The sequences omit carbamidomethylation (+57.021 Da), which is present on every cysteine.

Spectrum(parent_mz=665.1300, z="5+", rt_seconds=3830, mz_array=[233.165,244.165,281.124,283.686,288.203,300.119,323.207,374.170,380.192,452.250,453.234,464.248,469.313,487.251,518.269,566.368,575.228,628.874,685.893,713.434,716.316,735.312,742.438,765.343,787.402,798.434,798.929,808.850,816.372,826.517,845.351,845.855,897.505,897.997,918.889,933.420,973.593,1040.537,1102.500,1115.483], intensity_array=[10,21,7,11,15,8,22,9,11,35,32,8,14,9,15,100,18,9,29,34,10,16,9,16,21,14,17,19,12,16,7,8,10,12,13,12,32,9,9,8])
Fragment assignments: y2 (244.165) | y4 (469.313) | y5 (566.368) | y5^2+ (283.686) | y6 (713.434) | y7 (826.517) | y8 (973.593) | y11^2+ (628.874) | y14^2+ (742.438) | internal PPK (323.207)
Possible peptides:
  ERKCCVECPPCPAPPVAGPSVFLFPPKPK | good, 90%
Calculated mass: 3320.6331 Da
Precursor error: -5.9 ppm
Matched intensity: 39%
Protein: Immunoglobulin heavy constant gamma 2 (IGHG2, P01859)
Protein positions: 99-127
Observed mass: 3320.614 Da
Order not shown by the fragments: E1-P15, V16-G18, P19-V21, P26-K27, P28-K29

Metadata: organism=Homo sapiens. The sample: material: serum antibodies; clinical group: pemphigus; extract: desmoglein affinity-purified (bound) fraction; method: LC-MS/MS, Q Exactive Plus. The technique used to fragment the peptides was HCD.